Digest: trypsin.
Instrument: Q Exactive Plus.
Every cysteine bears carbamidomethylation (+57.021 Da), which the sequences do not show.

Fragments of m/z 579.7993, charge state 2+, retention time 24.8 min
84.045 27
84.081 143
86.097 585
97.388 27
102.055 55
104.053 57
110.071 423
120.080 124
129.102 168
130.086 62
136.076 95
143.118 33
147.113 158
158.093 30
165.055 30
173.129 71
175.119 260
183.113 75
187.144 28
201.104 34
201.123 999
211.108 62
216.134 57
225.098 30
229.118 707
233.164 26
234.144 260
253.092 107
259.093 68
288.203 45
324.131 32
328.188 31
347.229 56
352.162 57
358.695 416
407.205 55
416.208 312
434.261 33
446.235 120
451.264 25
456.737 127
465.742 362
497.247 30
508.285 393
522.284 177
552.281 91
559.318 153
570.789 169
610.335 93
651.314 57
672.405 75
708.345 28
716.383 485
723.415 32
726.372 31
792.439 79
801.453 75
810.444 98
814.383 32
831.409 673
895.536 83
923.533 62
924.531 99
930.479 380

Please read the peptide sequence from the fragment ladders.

Neutral precursor mass: 1157.584 Da, from m/z 579.7993 at charge 2+.

y fragments, read from the C-terminus, starting with one water and one proton (19.018):
y1 175.119: +156.101 = R
y2 288.203: +113.084 = L/I
y3 451.264: +163.061 = Y
y4 508.285: +57.021 = G
y6 716.383: +208.098 = possibly A + H
y7 831.409: +115.026 = D
y8 930.479: +99.070 = V
Delta mass, final y ion to intact peptide (MH+): 228.11 = possibly D + L/I, or E + V, or M + P

b ladder as read from the N-terminus, with a proton (1.007) as the base:
b2 229.118: +228.111 = possibly D + L/I, or E + V, or M + P
b3 328.188: +99.070 = V
b? 651.314: +323.126 = possibly H + W

Combined: <228.111>VD<208.098>GYLR. These steps give only the mass of each gap. L is written for L/I.

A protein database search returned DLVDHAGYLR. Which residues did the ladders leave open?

DL accounts for the 228.111 gap (calc. 228.111).
HA accounts for the 208.098 gap (calc. 208.096).
The whole peptide comes to 1157.583 Da, against 1157.584 measured.

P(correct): 0.99
Peak identities: immonium L/I (86.10), immonium H (110.07), immonium Y (136.08), y1-NH3 (158.09), y1 (175.12), a2 (201.12), b2-H2O (211.11), DH-CO internal (225.10), b2 (229.12), DH internal (253.09), y2 (288.20), DHA internal (324.13), b3 (328.19), VDH internal (352.16), y6²⁺ (358.70), y7-H2O²⁺ (407.21), y7²⁺ (416.21), y3 (451.26), y8-H2O²⁺ (456.74), y8²⁺ (465.74), y4 (508.29), y9²⁺ (522.28), prec-H2O²⁺ (570.79), b6 (651.31), y6 (716.38), y7-NH3 (814.38), y7 (831.41), y8 (930.48)